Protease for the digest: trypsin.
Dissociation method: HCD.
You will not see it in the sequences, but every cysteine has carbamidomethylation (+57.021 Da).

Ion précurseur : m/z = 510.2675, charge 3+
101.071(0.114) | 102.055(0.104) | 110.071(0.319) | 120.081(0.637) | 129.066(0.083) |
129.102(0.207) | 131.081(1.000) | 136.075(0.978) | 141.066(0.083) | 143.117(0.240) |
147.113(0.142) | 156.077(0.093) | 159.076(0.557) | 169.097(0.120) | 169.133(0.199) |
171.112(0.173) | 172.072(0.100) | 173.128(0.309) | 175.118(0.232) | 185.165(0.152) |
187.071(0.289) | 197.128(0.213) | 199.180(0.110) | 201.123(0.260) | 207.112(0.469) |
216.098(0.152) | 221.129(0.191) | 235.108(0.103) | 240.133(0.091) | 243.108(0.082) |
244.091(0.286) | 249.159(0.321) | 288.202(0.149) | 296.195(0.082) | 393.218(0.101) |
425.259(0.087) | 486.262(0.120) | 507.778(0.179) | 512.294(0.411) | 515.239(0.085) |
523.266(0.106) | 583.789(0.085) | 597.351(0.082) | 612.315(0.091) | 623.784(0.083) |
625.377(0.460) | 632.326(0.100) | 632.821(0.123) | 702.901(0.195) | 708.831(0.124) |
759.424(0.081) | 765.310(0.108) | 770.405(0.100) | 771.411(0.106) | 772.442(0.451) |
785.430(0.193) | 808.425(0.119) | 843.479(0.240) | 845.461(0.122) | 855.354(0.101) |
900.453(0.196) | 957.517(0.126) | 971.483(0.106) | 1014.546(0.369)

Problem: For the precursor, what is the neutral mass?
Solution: From (m/z − 1.00728) × 3 we get 1527.781 Da.

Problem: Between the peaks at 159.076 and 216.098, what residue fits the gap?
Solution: The step is 57.022; glycine (G) has residue mass 57.021 and matches it.

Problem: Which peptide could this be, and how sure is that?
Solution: SAGEGLGNAFLSHIR
Probability: 99%

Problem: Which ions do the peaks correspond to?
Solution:
175.118	y(1)
288.202	y(2)
425.259	y(3)
512.294	y(4)
625.377	y(5)
772.442	y(6)
843.479	y(7)
957.517	y(8)
1014.546	y(9)
507.778	y(9)++
159.076	b(2)
216.098	b(3)
515.239	b(6)
141.066	b(2)-H2O
131.081	a(2)
101.071	AG-CO internal
129.066	AG internal
143.117	GL-CO internal
171.112	GL internal
172.072	GN internal
173.128	LS-CO internal
187.071	GE internal
201.123	LS internal
243.108	GNA internal
244.091	GEG internal
102.055	immonium E
110.071	immonium H
120.081	immonium F

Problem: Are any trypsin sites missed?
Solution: No missed sites.